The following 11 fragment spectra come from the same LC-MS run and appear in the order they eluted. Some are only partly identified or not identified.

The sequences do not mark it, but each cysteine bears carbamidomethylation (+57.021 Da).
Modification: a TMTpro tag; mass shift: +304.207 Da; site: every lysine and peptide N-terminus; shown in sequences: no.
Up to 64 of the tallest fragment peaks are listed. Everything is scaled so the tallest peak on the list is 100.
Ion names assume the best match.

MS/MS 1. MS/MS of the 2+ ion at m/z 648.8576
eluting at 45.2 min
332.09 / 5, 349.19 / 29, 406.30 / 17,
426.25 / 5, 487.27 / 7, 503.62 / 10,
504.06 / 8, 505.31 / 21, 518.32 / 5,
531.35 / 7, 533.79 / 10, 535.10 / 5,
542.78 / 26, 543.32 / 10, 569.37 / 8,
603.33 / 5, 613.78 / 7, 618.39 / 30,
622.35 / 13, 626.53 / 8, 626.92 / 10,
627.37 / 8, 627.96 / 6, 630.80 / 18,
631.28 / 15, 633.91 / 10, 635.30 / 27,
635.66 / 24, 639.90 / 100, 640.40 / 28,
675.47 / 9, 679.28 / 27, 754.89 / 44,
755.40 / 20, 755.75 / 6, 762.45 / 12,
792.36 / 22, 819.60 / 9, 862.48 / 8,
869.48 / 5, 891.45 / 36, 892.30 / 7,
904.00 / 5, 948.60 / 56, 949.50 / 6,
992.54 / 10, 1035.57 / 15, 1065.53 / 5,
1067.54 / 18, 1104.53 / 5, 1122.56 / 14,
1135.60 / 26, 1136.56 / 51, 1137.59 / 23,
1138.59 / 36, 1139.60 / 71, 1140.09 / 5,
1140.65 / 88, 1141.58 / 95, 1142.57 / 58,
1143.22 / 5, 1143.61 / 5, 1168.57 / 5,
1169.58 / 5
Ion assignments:
639.90	precursor-H2O^2+
948.60	b7
891.45	y9
618.39	b3
349.19	y3
679.28	y7
792.36	y8
505.31	b2
406.30	b1
1035.57	b8
1122.56	b9
622.35	y6
762.45	b5
819.60	b6
675.47	b4
892.30	y9 13C
487.27	b2-H2O
949.50	b7 13C
332.09	y3-NH3
535.10	y5
1104.53	b9-H2O
What it could be:
* TVLGSGESSR	secure, 99%
Precursor error: +0.0 ppm | Matched intensity: 34% | Bond coverage: 9 of 9 | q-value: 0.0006 | Protein match: Zinc protease (KY5_5973, A0A291QH06) | Location: 285-294 | Precursor neutral mass: 1295.701 Da

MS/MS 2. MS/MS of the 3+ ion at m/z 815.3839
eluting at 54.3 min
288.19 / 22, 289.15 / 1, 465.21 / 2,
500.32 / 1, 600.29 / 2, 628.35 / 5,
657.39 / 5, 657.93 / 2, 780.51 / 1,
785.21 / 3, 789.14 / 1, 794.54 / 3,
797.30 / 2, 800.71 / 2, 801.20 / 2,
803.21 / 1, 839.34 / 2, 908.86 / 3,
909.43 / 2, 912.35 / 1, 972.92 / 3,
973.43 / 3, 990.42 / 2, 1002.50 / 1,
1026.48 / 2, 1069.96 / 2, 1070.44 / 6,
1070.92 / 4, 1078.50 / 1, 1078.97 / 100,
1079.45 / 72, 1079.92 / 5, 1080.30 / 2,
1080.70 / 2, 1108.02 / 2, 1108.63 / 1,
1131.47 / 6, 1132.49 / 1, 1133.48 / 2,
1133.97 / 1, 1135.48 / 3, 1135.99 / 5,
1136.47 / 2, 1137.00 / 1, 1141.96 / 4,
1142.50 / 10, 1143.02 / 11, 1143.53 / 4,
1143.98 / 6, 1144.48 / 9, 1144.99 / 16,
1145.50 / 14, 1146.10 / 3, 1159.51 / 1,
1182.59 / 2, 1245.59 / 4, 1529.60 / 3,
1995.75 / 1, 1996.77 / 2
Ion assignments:
1078.97	b15^2+
288.19	y2
1131.47	b6
628.35	b2
657.39	y11^2+
1135.99	b16^2+
1245.59	b7
794.54	y13-H2O^2+
908.86	y15^2+
972.92	b13^2+
465.21	b1
1069.96	b15-H2O^2+
1182.59	y10-NH3
990.42	y16^2+
839.34	b4
1002.50	b5
1132.49	b6 13C
500.32	y4
What it could be:
* CYPNYENPANTCRPDLR	secure, 99%
Precursor error: -1.4 ppm | Matched intensity: 44% | Bond coverage: 9 of 16 | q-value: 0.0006 | Protein match: Outer membrane stress sensor protease DegS (KY5_2774, A0A291Q840) | Location: 836-852 | Precursor neutral mass: 2443.130 Da

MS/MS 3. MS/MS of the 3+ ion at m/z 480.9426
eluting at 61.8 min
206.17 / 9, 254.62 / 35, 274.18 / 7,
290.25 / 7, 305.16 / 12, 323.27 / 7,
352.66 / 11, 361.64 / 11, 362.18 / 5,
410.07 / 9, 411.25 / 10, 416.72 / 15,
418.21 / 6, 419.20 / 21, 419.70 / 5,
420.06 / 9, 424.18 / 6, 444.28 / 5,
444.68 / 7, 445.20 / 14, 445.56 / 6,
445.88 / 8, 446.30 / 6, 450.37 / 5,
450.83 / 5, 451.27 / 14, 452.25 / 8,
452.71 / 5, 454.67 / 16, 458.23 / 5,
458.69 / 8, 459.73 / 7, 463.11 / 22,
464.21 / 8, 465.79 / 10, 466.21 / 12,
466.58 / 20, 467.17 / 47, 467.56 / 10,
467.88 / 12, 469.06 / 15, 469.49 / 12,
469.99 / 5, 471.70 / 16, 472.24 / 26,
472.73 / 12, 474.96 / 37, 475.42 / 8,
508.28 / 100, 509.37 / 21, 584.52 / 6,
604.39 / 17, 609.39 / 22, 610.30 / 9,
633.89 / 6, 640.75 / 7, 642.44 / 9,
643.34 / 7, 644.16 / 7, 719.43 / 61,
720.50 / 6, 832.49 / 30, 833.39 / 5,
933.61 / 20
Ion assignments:
508.28	y4
719.43	b4
467.17	b6^2+
474.96	precursor-H2O^3+
254.62	y4^2+
832.49	b5
609.39	y5
419.20	y7^2+
509.37	y4 13C
933.61	b6
604.39	b3
416.72	b5^2+
305.16	y5^2+
361.64	y6^2+
411.25	y3
610.30	y5 13C
206.17	y3^2+
274.18	y2
418.21	b1
720.50	b4 13C
584.52	b8^2+
633.89	b9^2+
833.39	b5 13C
What it could be:
* IADDLTPHVR	secure, 99%
Precursor error: +0.2 ppm | Matched intensity: 56% | Bond coverage: 8 of 9 | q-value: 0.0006 | Protein match: DNA double-strand break repair Rad50 ATPase (KY5_6483, A0A291QIF9) | Location: 534-543 | Precursor neutral mass: 1439.806 Da

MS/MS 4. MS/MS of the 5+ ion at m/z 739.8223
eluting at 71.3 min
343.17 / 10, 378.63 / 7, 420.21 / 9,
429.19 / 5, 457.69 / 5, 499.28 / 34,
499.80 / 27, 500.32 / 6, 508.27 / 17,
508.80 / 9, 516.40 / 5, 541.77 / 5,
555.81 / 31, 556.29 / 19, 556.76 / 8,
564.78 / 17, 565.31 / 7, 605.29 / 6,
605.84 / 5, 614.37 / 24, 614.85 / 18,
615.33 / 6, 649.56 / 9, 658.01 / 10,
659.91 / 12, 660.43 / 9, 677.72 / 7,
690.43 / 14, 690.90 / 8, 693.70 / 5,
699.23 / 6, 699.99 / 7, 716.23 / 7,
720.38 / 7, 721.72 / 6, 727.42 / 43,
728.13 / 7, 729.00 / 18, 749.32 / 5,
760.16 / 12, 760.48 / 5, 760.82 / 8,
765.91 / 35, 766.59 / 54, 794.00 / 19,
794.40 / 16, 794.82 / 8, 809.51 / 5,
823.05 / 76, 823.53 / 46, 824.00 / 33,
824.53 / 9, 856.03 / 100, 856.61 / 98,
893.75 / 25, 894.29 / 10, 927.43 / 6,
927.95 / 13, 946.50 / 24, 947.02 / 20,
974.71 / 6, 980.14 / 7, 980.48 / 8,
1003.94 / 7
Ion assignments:
856.03	y18^3+
823.05	y17^3+
823.53	y12^2+
727.42	y14^3+ or y6-NH3
765.91	y11^2+
893.75	y19^3+
614.37	b10^2+
946.50	y21^3+
794.00	y16^3+
508.27	b8^2+
564.78	b9^2+
659.91	y9^2+
658.01	b11^2+
343.17	b4^2+
What it could be:
* HAGDATGTIVSTVTKDPDAAKPYVPLR isolated at M+2	secure, 99%
Matched intensity: 41% | Bond coverage: 9 of 26 | Protein match: Choice-of-anchor A family protein (KY5_0764, A0A291Q2F1) | Location: 167-193 | Precursor neutral mass: 3694.075 Da (M+2 peak)

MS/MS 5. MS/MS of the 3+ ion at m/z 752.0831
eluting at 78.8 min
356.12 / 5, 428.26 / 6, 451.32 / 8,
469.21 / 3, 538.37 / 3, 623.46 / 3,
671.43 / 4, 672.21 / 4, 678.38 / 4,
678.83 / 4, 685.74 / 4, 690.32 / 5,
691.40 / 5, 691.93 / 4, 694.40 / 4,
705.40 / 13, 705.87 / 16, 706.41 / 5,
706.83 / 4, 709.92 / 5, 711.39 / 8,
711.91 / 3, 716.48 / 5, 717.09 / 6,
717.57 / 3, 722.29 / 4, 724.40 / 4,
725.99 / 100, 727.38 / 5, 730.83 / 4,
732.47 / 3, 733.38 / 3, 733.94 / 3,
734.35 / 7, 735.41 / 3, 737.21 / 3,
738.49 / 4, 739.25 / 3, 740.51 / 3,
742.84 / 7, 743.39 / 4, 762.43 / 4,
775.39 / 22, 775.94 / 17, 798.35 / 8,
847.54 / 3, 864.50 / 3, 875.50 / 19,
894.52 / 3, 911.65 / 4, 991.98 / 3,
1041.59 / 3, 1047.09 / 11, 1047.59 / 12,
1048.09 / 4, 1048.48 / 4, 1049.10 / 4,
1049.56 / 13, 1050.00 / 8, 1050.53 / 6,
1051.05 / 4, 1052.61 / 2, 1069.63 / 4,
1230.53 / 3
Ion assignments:
775.39	y14^2+
875.50	b6
705.40	b4
711.39	y6
428.26	y3
690.32	y12^2+
694.40	y6-NH3
762.43	b5
894.52	y8-NH3
What it could be:
* TALDGLPEEISLPADRPR	probable, 90%
Precursor error: -0.7 ppm | Matched intensity: 19% | Bond coverage: 5 of 17 | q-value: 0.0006 | Protein match: Siderophore biosynthesis non-ribosomal peptide synthetase modules, Bacillibactin synthetase component F (KY5_0657c, A0A291Q2F5) | Location: 2315-2332 | Precursor neutral mass: 2253.227 Da

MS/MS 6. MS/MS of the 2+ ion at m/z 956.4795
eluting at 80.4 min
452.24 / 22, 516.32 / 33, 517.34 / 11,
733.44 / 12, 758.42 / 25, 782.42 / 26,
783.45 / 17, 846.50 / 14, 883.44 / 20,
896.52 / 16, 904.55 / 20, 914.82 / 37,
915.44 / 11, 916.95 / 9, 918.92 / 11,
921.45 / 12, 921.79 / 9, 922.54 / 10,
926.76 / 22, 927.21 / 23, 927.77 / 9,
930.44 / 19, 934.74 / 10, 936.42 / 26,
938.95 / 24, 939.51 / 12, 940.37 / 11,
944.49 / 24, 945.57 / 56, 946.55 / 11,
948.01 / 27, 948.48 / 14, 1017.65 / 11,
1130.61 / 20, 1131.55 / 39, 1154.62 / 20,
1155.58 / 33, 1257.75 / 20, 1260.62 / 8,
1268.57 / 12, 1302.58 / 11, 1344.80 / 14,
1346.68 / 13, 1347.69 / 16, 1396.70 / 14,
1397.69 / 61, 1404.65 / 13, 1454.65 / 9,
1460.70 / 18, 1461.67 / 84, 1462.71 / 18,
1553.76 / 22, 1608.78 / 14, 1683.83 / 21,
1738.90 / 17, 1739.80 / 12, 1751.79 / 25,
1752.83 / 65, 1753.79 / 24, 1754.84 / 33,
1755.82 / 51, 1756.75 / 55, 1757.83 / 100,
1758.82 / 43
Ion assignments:
516.32	y5
782.42	b5
758.42	y7
944.49	y9
452.24	b1
1154.62	b8
1130.61	y10
1460.70	y14
783.45	b5 13C
1396.70	b10
1346.68	y12
517.34	y5 13C
What it could be:
* FGGSEWGELEGVANR	favoured, 75%
Precursor neutral mass: 1910.944 Da

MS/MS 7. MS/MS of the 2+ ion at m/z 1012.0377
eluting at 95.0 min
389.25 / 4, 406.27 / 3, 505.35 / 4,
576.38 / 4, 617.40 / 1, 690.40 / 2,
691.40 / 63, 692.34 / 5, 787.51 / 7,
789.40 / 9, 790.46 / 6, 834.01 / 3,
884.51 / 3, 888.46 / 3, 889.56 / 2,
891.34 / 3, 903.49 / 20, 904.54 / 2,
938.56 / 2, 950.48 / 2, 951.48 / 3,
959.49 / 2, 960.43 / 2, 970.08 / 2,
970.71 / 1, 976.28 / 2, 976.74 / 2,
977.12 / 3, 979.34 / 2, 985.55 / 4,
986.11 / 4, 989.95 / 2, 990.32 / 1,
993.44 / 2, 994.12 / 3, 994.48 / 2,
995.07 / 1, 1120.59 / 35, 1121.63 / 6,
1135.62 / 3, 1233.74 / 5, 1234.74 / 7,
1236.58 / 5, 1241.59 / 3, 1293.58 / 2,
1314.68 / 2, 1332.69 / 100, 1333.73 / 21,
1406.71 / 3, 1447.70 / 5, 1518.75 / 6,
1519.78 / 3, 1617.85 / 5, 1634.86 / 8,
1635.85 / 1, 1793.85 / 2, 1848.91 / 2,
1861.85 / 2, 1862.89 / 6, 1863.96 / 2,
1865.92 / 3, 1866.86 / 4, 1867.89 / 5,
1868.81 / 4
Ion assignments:
1332.69	y12
691.40	b4
1120.59	y10
1333.73	y12 13C
903.49	b6
1634.86	b13
787.51	y7
1121.63	y10 13C
1518.75	y14
1447.70	y13
1236.58	b9
1617.85	y15
692.34	b4 13C
389.25	y3
576.38	b3
505.35	b2
406.27	b1
1519.78	b12
1406.71	b11
1314.68	y12-H2O
1848.91	b15
1293.58	b10
904.54	b6 13C
1635.85	b13 13C
617.40	y5
What it could be:
* TVADPDGFEGILDLTR	secure, 99%
Precursor error: +0.7 ppm | Matched intensity: 73% | Bond coverage: 11 of 15 | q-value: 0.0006 | Protein match: Glycerol operon regulatory protein (KY5_1461, A0A291Q447) | Location: 167-182 | Precursor neutral mass: 2022.061 Da

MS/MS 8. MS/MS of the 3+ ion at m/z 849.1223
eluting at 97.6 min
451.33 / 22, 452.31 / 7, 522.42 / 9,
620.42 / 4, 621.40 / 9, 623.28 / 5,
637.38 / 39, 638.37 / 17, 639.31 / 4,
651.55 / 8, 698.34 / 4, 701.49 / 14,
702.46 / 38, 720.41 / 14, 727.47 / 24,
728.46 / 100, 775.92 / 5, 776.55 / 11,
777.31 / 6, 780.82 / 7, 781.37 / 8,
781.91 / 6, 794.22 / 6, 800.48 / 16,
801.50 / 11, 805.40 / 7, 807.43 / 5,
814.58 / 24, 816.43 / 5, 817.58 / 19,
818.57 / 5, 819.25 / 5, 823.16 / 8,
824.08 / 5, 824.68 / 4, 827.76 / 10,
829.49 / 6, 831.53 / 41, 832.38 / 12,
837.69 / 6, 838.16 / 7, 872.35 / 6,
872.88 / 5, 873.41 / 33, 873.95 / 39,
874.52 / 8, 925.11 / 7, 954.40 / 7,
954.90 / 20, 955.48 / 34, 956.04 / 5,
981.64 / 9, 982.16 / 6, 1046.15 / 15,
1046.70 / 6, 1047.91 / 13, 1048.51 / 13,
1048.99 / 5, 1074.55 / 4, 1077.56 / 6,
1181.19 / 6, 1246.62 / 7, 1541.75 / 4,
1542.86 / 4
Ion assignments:
637.38	y2
702.46	b4-H2O
873.41	b14^2+
451.33	y1
954.90	b15^2+
817.58	b5
638.37	y2 13C
800.48	y3
720.41	b4
1047.91	b16^2+
781.37	b12^2+
452.31	y1 13C
837.69	b13^2+
818.57	b5 13C
623.28	b9^2+
620.42	y2-NH3
What it could be:
* SAQEPDSLIGEELAYWK isolated at M+1	secure, 99%
Matched intensity: 32% | Bond coverage: 8 of 16 | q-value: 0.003 | Protein match: Siderophore biosynthesis non-ribosomal peptide synthetase modules, Bacillibactin synthetase component F (KY5_7451, A0A291QL86) | Location: 1229-1245 | Precursor neutral mass: 2544.345 Da (M+1 peak)

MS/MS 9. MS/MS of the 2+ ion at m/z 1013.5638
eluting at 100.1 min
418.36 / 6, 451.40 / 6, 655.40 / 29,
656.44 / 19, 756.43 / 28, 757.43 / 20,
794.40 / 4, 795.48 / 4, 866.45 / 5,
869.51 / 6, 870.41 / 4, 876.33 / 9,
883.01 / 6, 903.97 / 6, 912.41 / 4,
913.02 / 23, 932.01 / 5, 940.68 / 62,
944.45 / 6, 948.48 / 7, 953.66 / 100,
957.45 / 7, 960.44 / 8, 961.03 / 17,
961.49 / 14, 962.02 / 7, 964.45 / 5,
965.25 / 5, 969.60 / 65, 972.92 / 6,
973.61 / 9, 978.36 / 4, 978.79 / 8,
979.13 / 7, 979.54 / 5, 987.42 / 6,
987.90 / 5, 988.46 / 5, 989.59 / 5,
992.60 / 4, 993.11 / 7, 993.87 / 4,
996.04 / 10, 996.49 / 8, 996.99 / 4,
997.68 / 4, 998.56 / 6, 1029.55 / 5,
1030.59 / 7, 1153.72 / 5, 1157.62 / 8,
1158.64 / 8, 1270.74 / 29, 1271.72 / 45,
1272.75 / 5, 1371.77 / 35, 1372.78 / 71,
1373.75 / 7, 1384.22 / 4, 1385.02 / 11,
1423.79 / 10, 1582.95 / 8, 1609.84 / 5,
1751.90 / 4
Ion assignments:
940.68	y9
1371.77	b10
1270.74	b9
655.40	y6
756.43	y7
1157.62	b8
869.51	y8
418.36	b1
866.45	b5
1029.55	b6
870.41	y8 13C
What it could be:
* IVADYYGALTPINQLA	favoured, 80%
Precursor neutral mass: 2025.113 Da

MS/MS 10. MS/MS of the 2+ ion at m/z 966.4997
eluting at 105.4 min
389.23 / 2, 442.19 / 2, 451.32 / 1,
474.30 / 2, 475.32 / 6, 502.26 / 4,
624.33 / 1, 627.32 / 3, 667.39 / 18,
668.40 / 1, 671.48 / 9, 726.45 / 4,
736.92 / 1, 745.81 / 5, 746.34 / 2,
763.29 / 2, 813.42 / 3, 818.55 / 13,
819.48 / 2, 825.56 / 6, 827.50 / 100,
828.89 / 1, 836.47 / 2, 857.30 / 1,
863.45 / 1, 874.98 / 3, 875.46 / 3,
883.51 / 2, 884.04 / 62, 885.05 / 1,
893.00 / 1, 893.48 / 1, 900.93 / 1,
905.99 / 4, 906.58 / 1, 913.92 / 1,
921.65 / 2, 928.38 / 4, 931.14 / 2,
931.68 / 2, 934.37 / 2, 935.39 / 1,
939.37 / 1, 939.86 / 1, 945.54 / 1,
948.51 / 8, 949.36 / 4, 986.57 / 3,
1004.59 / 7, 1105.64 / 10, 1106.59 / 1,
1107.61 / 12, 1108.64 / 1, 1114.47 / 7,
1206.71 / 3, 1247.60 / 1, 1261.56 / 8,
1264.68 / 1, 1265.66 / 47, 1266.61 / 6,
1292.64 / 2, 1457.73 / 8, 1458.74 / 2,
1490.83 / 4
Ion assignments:
827.50	y6
1265.66	b9
667.39	y5
818.55	b5
1105.64	b8
671.48	b4
1457.73	y12
1261.56	y10
1004.59	b7
1114.47	y9
1266.61	b9 13C
475.32	b2
928.38	y7
1490.83	b11
986.57	b7-H2O
875.46	b6
819.48	b5 13C
1458.74	y12 13C
668.40	y5 13C
1106.59	b8 13C
What it could be:
* GLPVFGETCPQYLF	secure, 99%
Precursor error: +1.3 ppm | Matched intensity: 61% | Bond coverage: 8 of 13 | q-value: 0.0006 | Protein match: D-hydantoinase (KY5_6703, A0A291QJ36) | Location: 259-272 | Precursor neutral mass: 1930.985 Da

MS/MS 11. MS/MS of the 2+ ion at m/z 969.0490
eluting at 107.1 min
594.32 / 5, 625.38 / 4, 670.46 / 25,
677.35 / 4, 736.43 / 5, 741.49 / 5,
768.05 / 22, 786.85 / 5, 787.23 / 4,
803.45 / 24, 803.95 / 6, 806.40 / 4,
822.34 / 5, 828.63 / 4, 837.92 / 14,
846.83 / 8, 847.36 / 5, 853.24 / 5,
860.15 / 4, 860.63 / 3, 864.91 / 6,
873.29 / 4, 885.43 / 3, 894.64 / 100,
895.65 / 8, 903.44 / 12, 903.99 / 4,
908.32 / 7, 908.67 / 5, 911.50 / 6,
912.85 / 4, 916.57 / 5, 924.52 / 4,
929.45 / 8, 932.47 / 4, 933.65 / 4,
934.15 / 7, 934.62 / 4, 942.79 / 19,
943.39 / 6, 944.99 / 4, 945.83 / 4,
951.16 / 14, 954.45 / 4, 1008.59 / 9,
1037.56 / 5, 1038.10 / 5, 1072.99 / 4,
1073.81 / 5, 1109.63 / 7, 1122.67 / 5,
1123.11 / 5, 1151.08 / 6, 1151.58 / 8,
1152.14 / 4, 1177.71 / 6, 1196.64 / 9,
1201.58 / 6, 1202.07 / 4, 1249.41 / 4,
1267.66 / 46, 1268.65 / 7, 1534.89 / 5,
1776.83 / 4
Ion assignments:
1267.66	b10
670.46	y7
1008.59	b7
1196.64	b9
929.45	y10
1268.65	b10 13C
1109.63	b8
911.50	y10-H2O
1177.71	y12
1534.89	b13
741.49	y8
828.63	y9
What it could be:
* GVDALTFTSAPAVASLL	probable, 90%
Precursor error: -0.4 ppm | Matched intensity: 24% | Bond coverage: 6 of 16 | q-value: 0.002 | Protein match: Uroporphyrinogen-III synthase / response regulator (KY5_3114c, A0A291Q926) | Location: 204-220 | Precursor neutral mass: 1936.083 Da

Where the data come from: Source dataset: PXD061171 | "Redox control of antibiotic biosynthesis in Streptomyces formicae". The sample originates from Streptomyces formicae. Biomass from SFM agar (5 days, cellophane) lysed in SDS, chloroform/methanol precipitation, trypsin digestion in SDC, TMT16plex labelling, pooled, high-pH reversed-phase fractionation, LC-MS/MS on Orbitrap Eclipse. Sample conditions: material: whole-cell biomass; medium: SFM agar; time: 5 days growth. The digest was prepared with trypsin. Instrument = Orbitrap Eclipse; fragmentation = CID. MS2 resolution: low (0.5 m/z tolerance).